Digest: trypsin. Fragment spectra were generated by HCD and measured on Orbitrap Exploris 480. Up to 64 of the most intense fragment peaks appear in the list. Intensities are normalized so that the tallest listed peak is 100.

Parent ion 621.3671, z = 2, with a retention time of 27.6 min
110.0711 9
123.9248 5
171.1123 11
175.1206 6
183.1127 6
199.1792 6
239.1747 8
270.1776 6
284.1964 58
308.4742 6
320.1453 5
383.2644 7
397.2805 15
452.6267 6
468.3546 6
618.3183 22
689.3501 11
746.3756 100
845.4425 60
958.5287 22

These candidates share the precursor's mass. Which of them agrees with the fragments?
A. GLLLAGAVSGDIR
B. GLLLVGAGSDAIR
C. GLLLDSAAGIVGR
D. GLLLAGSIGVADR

Select B (GLLLVGAGSDAIR). Compare the matched b and y ions: 6 for A, 9 for B, 6 for C and 6 for D.

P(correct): 90%
Fragment assignments:
ion	m/z
b2	171.1123
y1	175.1206
b3	284.1964
LLVG internal	383.2644
b4	397.2805
y6	618.3183
y7	689.3501
y8	746.3756
y9	845.4425
y10	958.5287